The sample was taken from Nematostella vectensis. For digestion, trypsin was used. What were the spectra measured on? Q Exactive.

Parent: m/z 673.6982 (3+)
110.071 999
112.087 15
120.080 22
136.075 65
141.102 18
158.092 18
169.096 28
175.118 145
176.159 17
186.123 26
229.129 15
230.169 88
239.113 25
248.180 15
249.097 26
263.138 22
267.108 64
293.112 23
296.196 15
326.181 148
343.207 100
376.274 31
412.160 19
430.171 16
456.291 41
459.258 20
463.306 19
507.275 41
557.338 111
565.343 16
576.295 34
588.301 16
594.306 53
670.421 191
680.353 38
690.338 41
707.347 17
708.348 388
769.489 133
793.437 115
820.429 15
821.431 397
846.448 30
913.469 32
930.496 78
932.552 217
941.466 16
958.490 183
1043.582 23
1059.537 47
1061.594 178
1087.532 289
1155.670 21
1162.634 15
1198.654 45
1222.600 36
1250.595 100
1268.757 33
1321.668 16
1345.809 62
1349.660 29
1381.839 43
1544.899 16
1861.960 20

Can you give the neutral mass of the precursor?
Multiplying (m/z − 1.00728) by 3 gives a neutral mass of 2018.073 Da.

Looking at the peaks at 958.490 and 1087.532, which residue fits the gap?
The residue mass of glutamate (E) is 129.043, which matches the gap of 129.042.

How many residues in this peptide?
The peptide is 15 residues long.

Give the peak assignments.
m/z 110.071: immonium H
m/z 821.431: b5
m/z 708.348: b4
m/z 1087.532: b7
m/z 932.552: y8
m/z 670.421: y6
m/z 958.490: b6
m/z 1061.594: y9
m/z 326.181: y3-NH3
m/z 175.118: y1
m/z 769.489: y7
m/z 793.437: a5
m/z 557.338: y5
m/z 1250.595: b8
m/z 343.207: y3
m/z 230.169: whole tag
m/z 930.496: a6
m/z 136.075: immonium Y
m/z 267.108: internal HE
m/z 594.306: b3
m/z 1059.537: a7
m/z 1198.654: y10
m/z 456.291: y4
m/z 507.275: b2
m/z 690.338: b4-H2O
m/z 680.353: a4
m/z 1222.600: a8
m/z 576.295: b3-H2O
m/z 1349.660: b9
m/z 169.096: internal PA
m/z 249.097: internal HE-H2O
m/z 239.113: internal HE-CO
m/z 1043.582: y9-H2O
m/z 293.112: internal EY
m/z 263.138: internal YV
m/z 412.160: internal HEY-H2O
m/z 141.102: internal PA-CO
m/z 158.092: y1-NH3
m/z 430.171: internal HEY
m/z 941.466: b6-NH3
m/z 1321.668: a9
m/z 229.129: y2-NH3
m/z 112.087: immonium R-NH3

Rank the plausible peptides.
(tmt)-NYSNLHEYVLTIPAR - secure

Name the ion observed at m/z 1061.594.
The signal at m/z 1061.594 is annotated y9: the last 9 residues (EYVLTIPAR), charge 1+.

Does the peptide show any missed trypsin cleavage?
The peptide contains none.

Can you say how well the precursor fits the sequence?
Calculated m/z: 673.7002; error: -3.0 ppm.